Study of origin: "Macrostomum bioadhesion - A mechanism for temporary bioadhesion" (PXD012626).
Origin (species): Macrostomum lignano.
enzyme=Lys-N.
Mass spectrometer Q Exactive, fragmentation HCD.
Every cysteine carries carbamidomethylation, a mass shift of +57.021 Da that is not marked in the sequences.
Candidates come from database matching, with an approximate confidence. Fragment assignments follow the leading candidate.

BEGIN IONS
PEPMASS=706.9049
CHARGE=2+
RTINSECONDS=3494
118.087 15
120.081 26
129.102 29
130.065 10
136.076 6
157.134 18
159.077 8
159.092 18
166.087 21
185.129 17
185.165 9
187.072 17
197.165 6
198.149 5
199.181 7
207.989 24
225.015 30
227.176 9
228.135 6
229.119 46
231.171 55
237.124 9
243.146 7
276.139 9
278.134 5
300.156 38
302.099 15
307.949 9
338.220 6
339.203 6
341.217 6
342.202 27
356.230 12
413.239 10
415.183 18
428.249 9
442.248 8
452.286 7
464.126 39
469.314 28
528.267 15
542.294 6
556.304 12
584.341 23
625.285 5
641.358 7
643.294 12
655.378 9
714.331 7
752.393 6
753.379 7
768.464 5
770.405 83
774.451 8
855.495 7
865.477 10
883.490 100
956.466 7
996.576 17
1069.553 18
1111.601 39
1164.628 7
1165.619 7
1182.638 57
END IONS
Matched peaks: 118.087 = y(1), 231.171 = y(2), 243.146 = b(2), 356.230 = b(3), 469.314 = b(4), 584.341 = b(5), 641.358 = b(6), 770.405 = b(7), 883.490 = b(8), 442.248 = b(8)++, 996.576 = b(9), 1111.601 = b(10), 556.304 = b(10)++, 1182.638 = b(11), 338.220 = b(3)-H2O, 339.203 = b(3)-NH3, 452.286 = b(4)-NH3, 752.393 = b(7)-H2O, 753.379 = b(7)-NH3, 865.477 = b(8)-H2O, 1164.628 = b(11)-H2O, 1165.619 = b(11)-NH3, 855.495 = a(8), 157.134 = AL-CO internal, 159.077 = GE-CO internal, 185.129 = AL internal, 187.072 = GE internal, 199.181 = LI-CO internal, 227.176 = LI internal, 228.135 = NL internal, 229.119 = ID internal, 300.156 = GEI internal, 302.099 = DGE internal, 341.217 = NLI internal, 342.202 = LID internal, 413.239 = GEIL internal, 415.183 = IDGE internal
Candidates:
  KNLIDGEILDALV [99%]
Modifications: none; Elemental formula: C63H109N15O21; Calculated monoisotopic mass: 1411.7922 Da; Intensity explained: 68%; Bonds covered: 11 of 12; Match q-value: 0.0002; Measured neutral mass: 1411.795 Da